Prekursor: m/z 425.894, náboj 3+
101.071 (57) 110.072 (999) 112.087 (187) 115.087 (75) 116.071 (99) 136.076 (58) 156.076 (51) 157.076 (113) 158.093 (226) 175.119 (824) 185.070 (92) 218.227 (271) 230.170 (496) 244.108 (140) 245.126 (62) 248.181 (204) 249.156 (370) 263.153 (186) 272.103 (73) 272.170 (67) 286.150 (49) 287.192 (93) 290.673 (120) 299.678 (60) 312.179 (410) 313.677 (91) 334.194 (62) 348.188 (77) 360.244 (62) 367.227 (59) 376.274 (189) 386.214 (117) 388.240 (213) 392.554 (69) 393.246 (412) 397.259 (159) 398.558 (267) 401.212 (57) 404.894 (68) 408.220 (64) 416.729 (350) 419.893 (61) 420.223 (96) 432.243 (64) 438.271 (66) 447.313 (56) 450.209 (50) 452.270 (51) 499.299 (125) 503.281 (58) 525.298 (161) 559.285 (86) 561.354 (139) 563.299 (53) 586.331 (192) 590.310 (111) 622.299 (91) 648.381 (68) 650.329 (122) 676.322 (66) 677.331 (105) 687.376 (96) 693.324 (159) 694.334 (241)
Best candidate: [TMT6plex]-GTHTSLM[Oxidation]QR
Conf.: confident
Also possible: -
Mods: a TMT 6/10/11-plex tag on the N-terminus and oxidation on M7; Elemental formula: C49[13C]4H91N16[15N]O17S
Fragment assignments:
101.071 Imm-Q
110.072 Imm-H
112.087 Imm-R-NH3
158.093 y1-NH3
175.119 y1
230.170 intact tag
263.153 b3²⁺
286.150 y2-NH3
287.192 b1
313.677 b4²⁺
348.188 b5-H2O²⁺
360.244 a2
386.214 y3-CH4SO
388.240 b2
419.893 prec-H2O³⁺
420.223 prec-NH3³⁺
450.209 y3
499.299 y4-CH4SO
525.298 b3
563.299 y4
586.331 y5-CH4SO
650.329 y5
687.376 y6-CH4SO

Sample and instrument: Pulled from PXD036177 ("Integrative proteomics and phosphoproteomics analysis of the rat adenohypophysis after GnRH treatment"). In terms of species, the sample is from Rattus norvegicus. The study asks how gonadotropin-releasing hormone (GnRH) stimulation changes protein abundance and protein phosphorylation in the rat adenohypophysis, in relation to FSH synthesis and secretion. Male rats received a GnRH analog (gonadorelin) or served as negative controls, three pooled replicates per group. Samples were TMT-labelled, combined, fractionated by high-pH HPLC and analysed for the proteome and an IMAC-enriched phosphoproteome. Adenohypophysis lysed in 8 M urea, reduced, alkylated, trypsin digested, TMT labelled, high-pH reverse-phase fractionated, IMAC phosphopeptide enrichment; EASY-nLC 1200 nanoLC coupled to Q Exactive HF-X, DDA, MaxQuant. Sample details: material: adenohypophysis; multiplexed conditions: negative control and GnRH (gonadorelin) treated. Proteins were digested with trypsin. Note that fragmentation was by HCD.